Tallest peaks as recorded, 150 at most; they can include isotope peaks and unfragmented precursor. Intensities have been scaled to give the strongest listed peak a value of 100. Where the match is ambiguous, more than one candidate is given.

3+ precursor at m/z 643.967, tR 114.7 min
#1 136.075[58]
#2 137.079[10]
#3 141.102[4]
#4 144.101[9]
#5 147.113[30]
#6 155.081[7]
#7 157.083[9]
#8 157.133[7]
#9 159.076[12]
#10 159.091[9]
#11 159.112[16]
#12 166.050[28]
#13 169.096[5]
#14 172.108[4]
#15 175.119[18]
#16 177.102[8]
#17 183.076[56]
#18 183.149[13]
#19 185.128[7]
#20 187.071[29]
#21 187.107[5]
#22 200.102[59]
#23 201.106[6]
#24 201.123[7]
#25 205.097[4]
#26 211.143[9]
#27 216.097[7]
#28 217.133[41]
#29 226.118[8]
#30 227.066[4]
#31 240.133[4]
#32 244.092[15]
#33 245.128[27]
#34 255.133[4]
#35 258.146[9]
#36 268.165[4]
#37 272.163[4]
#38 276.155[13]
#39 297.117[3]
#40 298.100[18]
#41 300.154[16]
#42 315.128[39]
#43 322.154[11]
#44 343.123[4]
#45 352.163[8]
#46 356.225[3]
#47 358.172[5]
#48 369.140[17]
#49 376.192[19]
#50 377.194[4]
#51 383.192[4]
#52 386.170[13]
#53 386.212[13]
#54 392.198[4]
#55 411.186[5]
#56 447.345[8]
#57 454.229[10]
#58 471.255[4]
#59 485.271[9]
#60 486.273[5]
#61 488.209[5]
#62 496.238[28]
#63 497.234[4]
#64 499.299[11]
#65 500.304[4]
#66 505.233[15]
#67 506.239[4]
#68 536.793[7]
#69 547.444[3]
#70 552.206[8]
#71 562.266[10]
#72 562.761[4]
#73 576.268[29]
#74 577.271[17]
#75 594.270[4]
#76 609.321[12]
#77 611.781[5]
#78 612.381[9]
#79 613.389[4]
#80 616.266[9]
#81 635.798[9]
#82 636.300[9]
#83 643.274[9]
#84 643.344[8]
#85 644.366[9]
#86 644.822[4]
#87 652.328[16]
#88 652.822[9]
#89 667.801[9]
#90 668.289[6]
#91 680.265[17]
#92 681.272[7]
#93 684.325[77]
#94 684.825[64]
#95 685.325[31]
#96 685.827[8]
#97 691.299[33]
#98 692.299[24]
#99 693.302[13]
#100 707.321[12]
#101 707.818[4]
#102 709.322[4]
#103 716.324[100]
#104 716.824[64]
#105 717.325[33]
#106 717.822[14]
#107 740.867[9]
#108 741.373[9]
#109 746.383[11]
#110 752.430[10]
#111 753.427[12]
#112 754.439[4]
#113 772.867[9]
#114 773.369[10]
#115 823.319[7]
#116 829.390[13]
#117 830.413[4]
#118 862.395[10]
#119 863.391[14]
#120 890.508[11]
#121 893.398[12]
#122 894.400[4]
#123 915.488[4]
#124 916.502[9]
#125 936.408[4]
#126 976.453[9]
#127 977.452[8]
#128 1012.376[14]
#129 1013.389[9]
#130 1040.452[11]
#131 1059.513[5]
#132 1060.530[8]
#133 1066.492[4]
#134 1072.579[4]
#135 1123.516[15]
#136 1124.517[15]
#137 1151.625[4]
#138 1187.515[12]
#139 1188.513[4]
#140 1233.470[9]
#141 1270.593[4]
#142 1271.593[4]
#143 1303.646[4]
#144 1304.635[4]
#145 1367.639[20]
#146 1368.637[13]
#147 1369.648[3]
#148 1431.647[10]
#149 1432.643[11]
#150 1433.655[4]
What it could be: {"AQDALPFFM(+15.99)M(+15.99)HLGYEK": 0.99}
Monoisotopic mass: 1928.8801 Da
Bond coverage: 12 of 15
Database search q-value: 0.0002
Taxon: Homo sapiens
Stretches of unproven order: A1-Q2, G13-Y14
Ions assigned: 136.075 is imm(Y) | 137.079 is imm(Y) M+1 | 147.113 is y1 | 172.108 is a2 | 183.076 is b2-NH3 | 200.102 is b2 | 201.106 is b2 M+1 | 258.146 is y2-H2O | 276.155 is y2 | 297.117 is b3-H2O | 298.100 is b3-NH3 | 300.154 is internal DAL | 315.128 is b3 | 358.172 is a4 | 369.140 is b4-NH3 | 386.170 is b4 | 392.198 is internal PFF | 496.238 is y4 | 562.266 is y9-CH4SO^2 | 594.270 is y9^2 | 609.321 is y5 | 635.798 is y10-CH4SO^2 | 636.300 is y10-CH4SO^2 M+1 | 667.801 is y10^2 | 684.325 is y11-CH4SO^2 | 684.825 is y11-CH4SO^2 M+1 | 685.325 is y11-CH4SO^2 M+2 | 685.827 is y11-CH4SO^2 M+3 | 707.321 is y11-H2O^2 | 707.818 is y11-H2O^2 M+1 | 709.322 is b12-NH3^2 | 716.324 is y11^2 | 716.824 is y11^2 M+1 | 717.325 is y11^2 M+2 | 717.822 is y11^2 M+3 | 740.867 is y12-CH4SO^2 | 741.373 is y12-CH4SO^2 M+1 | 746.383 is y6 | 772.867 is y12^2 | 773.369 is y12^2 M+1 | 976.453 is y8-CH4SO | 977.452 is y8-CH4SO M+1 | 1040.452 is y8 | 1123.516 is y9-CH4SO | 1124.517 is y9-CH4SO M+1 | 1187.515 is y9 | 1188.513 is y9 M+1 | 1270.593 is y10-CH4SO | 1271.593 is y10-CH4SO M+1 | 1367.639 is y11-CH4SO | 1368.637 is y11-CH4SO M+1 | 1369.648 is y11-CH4SO M+2 | 1431.647 is y11 | 1432.643 is y11 M+1 | 1433.655 is y11 M+2

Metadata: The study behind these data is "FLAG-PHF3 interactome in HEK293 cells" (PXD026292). The sample was obtained from Homo sapiens. Sample conditions: strain: HEK293T; material: cells (anti-FLAG immunoprecipitate); time: 48 h after transfection. Proteolytic enzyme: trypsin. Run on Q Exactive, fragmented with HCD.